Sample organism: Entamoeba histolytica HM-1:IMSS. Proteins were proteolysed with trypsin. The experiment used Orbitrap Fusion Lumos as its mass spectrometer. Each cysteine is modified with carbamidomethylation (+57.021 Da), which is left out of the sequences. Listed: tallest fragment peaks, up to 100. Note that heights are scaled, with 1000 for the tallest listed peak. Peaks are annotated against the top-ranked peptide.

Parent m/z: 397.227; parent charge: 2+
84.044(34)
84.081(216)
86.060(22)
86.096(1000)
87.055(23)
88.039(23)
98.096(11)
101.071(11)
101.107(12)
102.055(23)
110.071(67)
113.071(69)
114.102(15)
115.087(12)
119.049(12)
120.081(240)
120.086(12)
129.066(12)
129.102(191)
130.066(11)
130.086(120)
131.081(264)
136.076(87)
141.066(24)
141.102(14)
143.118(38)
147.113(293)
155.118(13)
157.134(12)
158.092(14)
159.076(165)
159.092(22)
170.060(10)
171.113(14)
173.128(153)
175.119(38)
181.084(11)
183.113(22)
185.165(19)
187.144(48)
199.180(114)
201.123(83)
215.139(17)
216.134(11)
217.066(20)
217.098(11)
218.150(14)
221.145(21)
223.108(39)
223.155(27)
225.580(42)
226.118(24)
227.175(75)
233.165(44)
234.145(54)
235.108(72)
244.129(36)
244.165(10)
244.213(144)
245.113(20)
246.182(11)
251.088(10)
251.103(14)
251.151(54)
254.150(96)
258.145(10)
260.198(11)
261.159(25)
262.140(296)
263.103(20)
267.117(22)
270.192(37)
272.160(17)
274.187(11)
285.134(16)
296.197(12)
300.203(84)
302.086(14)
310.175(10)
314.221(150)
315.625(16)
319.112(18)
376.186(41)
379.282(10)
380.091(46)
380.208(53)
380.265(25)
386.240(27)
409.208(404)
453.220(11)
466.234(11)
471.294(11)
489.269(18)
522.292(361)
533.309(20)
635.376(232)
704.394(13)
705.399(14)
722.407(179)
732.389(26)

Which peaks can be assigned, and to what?
y1 +K 147.113, y2 +D 262.140, y3 +F 409.208, y4 +L 522.292, y5 +L 635.376, y6 +S 722.407, b2 +AS 159.076, b3 +L 272.160, y1-H2O 129.102, y1-NH3 130.086, y2-H2O 244.129, y2-NH3 245.113, y6-H2O 704.394, b2-H2O 141.066, b3-H2O 254.150, a2 131.081, a3 244.165, SL-CO internal 173.128, SL-H2O internal 183.113, LL-CO internal 199.180, SL internal 201.123, LL internal 227.175, LF-CO internal 233.165, FD-CO internal 235.108, LF internal 261.159, FD internal 263.103, LFD internal 376.186, LLFD internal 489.269, immonium K-NH3 84.081, immonium L/I 86.096, immonium D 88.039, immonium K 101.107, immonium F 120.081

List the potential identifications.
ASLLFDK [high, 99%]